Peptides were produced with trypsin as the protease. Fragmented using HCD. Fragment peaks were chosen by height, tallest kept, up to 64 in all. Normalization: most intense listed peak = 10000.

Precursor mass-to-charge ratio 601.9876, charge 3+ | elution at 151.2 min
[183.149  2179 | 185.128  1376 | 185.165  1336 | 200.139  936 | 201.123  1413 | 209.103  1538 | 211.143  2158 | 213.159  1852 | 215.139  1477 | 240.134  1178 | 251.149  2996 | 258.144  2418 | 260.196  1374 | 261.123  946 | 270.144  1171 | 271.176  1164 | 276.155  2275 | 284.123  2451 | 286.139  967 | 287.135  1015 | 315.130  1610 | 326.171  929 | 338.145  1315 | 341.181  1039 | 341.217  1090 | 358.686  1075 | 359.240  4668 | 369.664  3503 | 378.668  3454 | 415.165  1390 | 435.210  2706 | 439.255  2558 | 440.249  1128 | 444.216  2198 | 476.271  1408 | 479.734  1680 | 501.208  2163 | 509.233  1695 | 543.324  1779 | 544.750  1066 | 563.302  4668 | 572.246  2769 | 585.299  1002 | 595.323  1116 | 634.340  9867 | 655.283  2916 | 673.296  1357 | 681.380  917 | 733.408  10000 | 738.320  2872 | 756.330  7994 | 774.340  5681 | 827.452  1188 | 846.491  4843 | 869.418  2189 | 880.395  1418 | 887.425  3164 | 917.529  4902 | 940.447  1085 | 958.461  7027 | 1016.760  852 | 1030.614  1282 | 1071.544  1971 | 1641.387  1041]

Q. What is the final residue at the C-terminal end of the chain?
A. K, lysine.

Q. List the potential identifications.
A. HAEYATTLAIVASSIEK (99%)

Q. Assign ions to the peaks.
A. y2+ (276.155) | y4+ (476.271) | y5+ (563.302) | y6+ (634.340) | y7+ (733.408) | y8+ (846.491) | y9+ (917.529) | y10+ (1030.614) | b2+ (209.103) | b3+ (338.145) | b4+ (501.208) | b5+ (572.246) | b6+ (673.296) | b7+ (774.340) | b8+ (887.425) | b8++ (444.216) | b9+ (958.461) | b9++ (479.734) | b10+ (1071.544) | y2-H2O+ (258.144) | b6-H2O+ (655.283) | b7-H2O+ (756.330) | b7-H2O++ (378.668) | b8-H2O+ (869.418) | b8-H2O++ (435.210) | b9-H2O+ (940.447) | int LA (185.128) | int IV-CO (185.165) | int SI (201.123) | int IV (213.159) | int TL (215.139)

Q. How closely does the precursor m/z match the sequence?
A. -0.3 ppm, based on a calculated m/z of 601.9878.